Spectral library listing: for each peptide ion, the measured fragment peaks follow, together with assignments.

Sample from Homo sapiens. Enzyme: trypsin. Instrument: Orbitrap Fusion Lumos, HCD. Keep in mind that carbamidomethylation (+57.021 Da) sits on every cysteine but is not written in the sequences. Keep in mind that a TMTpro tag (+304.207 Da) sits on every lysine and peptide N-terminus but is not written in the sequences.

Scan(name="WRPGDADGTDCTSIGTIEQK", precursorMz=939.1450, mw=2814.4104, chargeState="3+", mz_array=np.array([178.405, 178.411, 187.144, 230.170, 254.150, 305.214, 388.288, 451.321, 458.752, 491.294, 551.784, 562.353, 579.379, 630.369, 647.396, 688.333, 690.411, 708.422, 722.843, 754.351, 768.348, 773.368, 796.862, 804.874, 809.867, 818.872, 821.506, 831.372, 840.375, 844.377, 848.391, 853.383, 862.388, 904.933, 909.925, 916.497, 918.930, 922.554, 933.142, 947.441, 961.565, 975.955, 979.576, 983.967, 988.959, 997.965, 1045.501, 1054.508, 1092.659, 1102.562, 1119.028, 1179.692, 1256.112, 1280.742, 1319.144, 1327.151, 1327.649, 1330.655, 1375.659, 1440.771, 1713.870, 1723.767, 1808.858, 1836.851]), intensity_array=np.array([32.9, 15.6, 5.6, 14.9, 5.2, 10.3, 10.2, 66.2, 36.9, 6.1, 67.2, 17.9, 59.1, 6.2, 10.3, 76.9, 18.9, 90.6, 8.3, 14.1, 25.7, 6.8, 8.6, 12.8, 11.4, 34.2, 36.5, 8.5, 11.3, 13.5, 18.4, 80.7, 83.3, 16.3, 25.0, 35.6, 29.7, 26.2, 19.4, 47.3, 8.5, 14.2, 100.0, 16.4, 40.2, 34.0, 9.3, 6.6, 16.0, 33.2, 7.1, 16.3, 5.3, 6.9, 7.3, 6.4, 19.9, 20.0, 23.0, 5.5, 6.5, 6.9, 7.5, 5.6]), assignment=["", "", "", "", "", "whole tag", "", "y1", "b5^2", "b1", "b7^2", "y2-NH3", "y2", "b2-NH3", "b2", "b10^2", "y3-H2O", "y3", "", "", "b11^2", "", "", "", "b12-H2O^2", "b12^2", "y4", "", "", "", "", "b13-H2O^2", "b13^2", "", "b14-H2O^2", "b5", "b14^2", "y5", "precursor-H2O^3", "b15^2", "y6-H2O", "", "y6", "", "b16-H2O^2", "b16^2", "b17-H2O^2", "b17^2", "y7", "b7", "b18^2", "y8", "", "y9", "", "", "", "", "b10", "y10", "y13", "b13", "a14", "b14"])
Assignment confidence: near certain, 99%